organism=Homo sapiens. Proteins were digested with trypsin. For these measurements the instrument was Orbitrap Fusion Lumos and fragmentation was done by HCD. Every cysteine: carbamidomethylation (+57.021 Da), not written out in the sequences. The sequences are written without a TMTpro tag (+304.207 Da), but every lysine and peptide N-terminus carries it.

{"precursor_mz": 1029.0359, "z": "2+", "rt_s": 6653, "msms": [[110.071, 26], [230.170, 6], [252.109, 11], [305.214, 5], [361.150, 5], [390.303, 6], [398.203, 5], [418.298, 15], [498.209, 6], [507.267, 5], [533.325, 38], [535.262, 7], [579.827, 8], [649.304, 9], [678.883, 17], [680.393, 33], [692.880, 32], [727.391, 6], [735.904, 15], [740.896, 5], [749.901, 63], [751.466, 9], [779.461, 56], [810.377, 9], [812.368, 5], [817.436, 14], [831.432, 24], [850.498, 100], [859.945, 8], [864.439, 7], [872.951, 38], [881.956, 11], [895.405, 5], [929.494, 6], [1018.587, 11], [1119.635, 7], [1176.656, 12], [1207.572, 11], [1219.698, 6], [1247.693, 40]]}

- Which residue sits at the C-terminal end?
  Y = tyrosine.

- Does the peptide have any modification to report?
  No, nothing to report.

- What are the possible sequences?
  LDFVAPATGAHNYTLY
Confidence: almost certain, 99%

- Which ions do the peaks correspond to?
  - Imm-H, 110.07
- int(HN), 252.11
- cleaved tag, 305.21
- a1, 390.30
- int(PATGA), 398.20
- b1, 418.30
- b2, 533.33
- int(PATGAH), 535.26
- b3, 680.39
- b11++, 692.88
- b12-H2O++, 740.90
- b12++, 749.90
- a4, 751.47
- b4, 779.46
- y6, 810.38
- b13++, 831.43
- b5, 850.50
- b14-H2O++, 872.95
- b14++, 881.96
- b15-H2O++, 929.49
- b7, 1018.59
- b8, 1119.64
- b9, 1176.66
- y11, 1207.57
- a10, 1219.70
- b10, 1247.69

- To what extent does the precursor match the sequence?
  That is an error of -0.9 ppm, since the calculated m/z is 1029.0368.

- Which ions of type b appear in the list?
  b1, b2, b3, b4, b5, b7, b8, b9, b10, b11, b12, b13 and b14.

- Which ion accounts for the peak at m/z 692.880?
  For m/z 692.880, the assignment is b11++: the first 11 residues (LDFVAPATGAH), charge 2+.

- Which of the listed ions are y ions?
  y6 and y11.